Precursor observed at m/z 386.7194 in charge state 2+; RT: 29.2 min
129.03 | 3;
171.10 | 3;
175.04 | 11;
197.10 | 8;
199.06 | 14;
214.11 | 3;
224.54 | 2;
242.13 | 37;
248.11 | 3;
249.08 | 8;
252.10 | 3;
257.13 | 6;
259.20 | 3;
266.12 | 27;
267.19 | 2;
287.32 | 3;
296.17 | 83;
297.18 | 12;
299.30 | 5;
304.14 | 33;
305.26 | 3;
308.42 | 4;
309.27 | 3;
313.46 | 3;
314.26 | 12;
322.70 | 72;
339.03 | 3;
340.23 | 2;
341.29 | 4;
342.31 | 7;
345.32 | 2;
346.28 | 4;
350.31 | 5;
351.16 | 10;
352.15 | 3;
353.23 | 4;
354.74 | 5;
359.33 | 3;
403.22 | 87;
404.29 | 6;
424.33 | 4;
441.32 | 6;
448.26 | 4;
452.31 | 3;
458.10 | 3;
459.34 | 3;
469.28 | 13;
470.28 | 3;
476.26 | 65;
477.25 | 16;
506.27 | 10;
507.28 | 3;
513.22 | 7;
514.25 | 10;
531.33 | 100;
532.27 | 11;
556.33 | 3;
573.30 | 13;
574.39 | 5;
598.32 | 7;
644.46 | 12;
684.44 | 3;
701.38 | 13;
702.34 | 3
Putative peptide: AGLQVER
Match probability: 99%
PTMs: none; Molecular formula: C32H57N11O11; Monoisotopic mass: 771.4239 Da; Precursor error: +0.4 ppm; Explained intensity: 58%; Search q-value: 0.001; Neutral mass: 771.424 Da; Cleavage: one end was not made by the enzyme; Order not fixed by the main ion series: none
Peaks accounted for: {"129.03": "b(2)+", "175.04": "y(1)+", "214.11": "a(3)+", "242.13": "b(3)+", "266.12": "y(4)++", "304.14": "y(2)+", "322.70": "y(5)++", "351.16": "y(6)++", "353.23": "b(4)-NH3+", "403.22": "y(3)+", "404.29": "y(3)+ 13C", "441.32": "a(5)+", "452.31": "b(5)-NH3+", "469.28": "b(5)+", "470.28": "b(5)+ 13C", "513.22": "y(4)-H2O+", "514.25": "y(4)-NH3+", "531.33": "y(4)+", "532.27": "y(4)+ 13C", "598.32": "b(6)+", "644.46": "y(5)+", "701.38": "y(6)+", "702.34": "y(6)+ 13C"}

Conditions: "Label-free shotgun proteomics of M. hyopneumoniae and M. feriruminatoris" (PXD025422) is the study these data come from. The study's record names Mesomycoplasma hyopneumoniae 232 and Mycoplasma feriruminatoris. Sample conditions: strain: 232; material: cells; medium: Hayflick medium without glucose with 0.5% sodium pyruvate; time: 48 h growth. enzyme=trypsin. These are CID spectra acquired on LTQ Orbitrap Velos. Low-resolution MS/MS; allow 0.5 m/z on fragment masses.